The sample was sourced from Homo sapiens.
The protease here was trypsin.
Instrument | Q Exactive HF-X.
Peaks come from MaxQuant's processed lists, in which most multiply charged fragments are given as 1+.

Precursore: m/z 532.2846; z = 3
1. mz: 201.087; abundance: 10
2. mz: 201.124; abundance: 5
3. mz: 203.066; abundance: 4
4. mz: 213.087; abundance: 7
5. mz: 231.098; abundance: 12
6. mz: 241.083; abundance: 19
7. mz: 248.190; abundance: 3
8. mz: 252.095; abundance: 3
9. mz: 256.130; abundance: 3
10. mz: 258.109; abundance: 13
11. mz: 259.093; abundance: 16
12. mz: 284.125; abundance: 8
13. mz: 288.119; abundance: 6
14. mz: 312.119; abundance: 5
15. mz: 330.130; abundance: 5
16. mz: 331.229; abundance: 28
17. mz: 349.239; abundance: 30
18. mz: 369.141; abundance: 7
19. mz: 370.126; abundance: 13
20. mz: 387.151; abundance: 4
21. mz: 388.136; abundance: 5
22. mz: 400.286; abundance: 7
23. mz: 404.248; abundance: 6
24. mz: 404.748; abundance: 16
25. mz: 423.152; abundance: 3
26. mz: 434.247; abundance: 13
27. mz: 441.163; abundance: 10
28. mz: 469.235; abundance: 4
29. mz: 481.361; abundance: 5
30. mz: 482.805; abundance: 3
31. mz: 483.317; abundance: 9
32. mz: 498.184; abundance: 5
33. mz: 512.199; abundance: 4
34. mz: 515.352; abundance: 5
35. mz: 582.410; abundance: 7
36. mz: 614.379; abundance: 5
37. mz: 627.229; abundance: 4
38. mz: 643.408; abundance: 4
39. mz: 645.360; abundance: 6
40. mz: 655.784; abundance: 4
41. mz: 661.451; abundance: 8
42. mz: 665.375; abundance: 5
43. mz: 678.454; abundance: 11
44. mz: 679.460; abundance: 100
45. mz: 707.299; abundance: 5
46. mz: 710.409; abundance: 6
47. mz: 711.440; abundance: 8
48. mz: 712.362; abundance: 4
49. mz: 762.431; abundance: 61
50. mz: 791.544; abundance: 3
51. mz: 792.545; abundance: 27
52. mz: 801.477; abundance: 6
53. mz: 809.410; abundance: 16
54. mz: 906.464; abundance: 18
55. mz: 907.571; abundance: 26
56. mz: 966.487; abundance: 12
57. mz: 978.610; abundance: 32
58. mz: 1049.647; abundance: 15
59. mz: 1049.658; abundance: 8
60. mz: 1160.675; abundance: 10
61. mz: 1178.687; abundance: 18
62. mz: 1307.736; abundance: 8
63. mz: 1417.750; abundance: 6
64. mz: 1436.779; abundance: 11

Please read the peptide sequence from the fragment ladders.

Precursor (3+) at m/z 532.2846: neutral mass 1593.832 Da.

Stepping through the y ions from the C-terminus, beginning from water plus a proton (19.018):
y? 349.239: +330.221 = a stretch that the mass alone does not identify
y? 481.361: +132.122 = K(+4.03)
y? 582.410: +101.049 = T
y? 679.460: +97.050 = P
y? 792.545: +113.085 = L/I
y? 907.571: +115.026 = D
y? 978.610: +71.039 = A
y? 1049.647: +71.037 = A
y? 1178.687: +129.040 = E
y? 1307.736: +129.049 = E
y? 1436.779: +129.043 = E
Delta mass, final y ion to intact peptide (MH+): 158.06 = possibly A + S, or G + T (order not shown)

Combined: <158.06>EEEAADLPTK(+4)<330.221>. These steps give only the mass of each gap. Any L could be I.

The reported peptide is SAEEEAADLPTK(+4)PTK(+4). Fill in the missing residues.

SA weighs 158.069, for the gap of 158.06.
PTK(+4) weighs 330.221, for the gap of 330.221.
Whole peptide: calculated 1593.834 Da, measured 1593.832.

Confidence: 0.99
Peak identities: 679.46 = y6 | 978.61 = y9 | 349.24 = y3 | 331.23 = y3-H2O | 792.55 = y7 | 907.57 = y8 | 241.08 = internal-EE-H2O | 1178.69 = y11 | 259.09 = internal-EE | 1049.65 = y10 | 258.11 = internal-AAD | 370.13 = internal-EEE-H2O | 231.10 = internal-EE-CO | 1436.78 = y13 | 1160.68 = y11-H2O | 201.09 = internal-AE | 661.45 = y6-H2O | 1307.74 = y12 | 582.41 = y5 | 288.12 = b3 | 645.36 = y12-H2O++ | 330.13 = internal-AEE | 388.14 = internal-EEE | 481.36 = y4 | 312.12 = internal-AEE-H2O | 387.15 = internal-EAAD